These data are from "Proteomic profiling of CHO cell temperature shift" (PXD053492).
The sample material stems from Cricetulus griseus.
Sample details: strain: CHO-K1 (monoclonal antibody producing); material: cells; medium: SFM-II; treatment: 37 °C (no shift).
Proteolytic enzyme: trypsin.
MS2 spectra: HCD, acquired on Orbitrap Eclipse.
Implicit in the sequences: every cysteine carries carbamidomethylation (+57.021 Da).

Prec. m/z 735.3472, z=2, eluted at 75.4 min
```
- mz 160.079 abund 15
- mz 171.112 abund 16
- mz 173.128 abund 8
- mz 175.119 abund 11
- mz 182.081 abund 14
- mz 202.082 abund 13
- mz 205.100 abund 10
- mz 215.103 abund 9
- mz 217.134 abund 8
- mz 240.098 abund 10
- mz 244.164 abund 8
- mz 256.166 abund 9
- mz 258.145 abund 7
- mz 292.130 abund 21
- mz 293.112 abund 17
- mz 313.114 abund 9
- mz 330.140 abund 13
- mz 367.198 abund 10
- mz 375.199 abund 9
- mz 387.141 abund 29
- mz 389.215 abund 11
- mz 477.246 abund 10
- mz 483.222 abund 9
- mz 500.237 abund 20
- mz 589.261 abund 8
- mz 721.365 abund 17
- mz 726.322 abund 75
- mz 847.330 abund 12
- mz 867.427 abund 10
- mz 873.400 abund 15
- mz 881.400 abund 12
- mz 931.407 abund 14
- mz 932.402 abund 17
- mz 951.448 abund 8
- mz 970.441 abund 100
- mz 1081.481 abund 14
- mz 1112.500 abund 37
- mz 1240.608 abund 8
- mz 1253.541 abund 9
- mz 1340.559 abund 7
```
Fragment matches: y3 at 387.14; y6 at 726.32; y7 at 873.40; y8 at 970.44; b2 at 171.11; b3 at 258.15; b5 at 500.24; y9-NH3 at 1081.48; b5-NH3 at 483.22; internal-SN at 202.08; internal-SNQ at 330.14; internal-PELH at 477.25; internal-PFPELH at 721.37
Peptide: GISNQPFPELHCA (prob. 99%)
Mods: only the fixed ones
Chemical formula: C64H96N18O20S
Monoisotopic mass: 1468.6769 Da
Precursor error: +2.0 ppm
Bond coverage: 6 of 12
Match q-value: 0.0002
Observed mass: 1468.680 Da
Peptide ends: one end was not made by the enzyme
Order not shown by the fragments: G1-I2, N4-Q5, P8-L10, H11-A13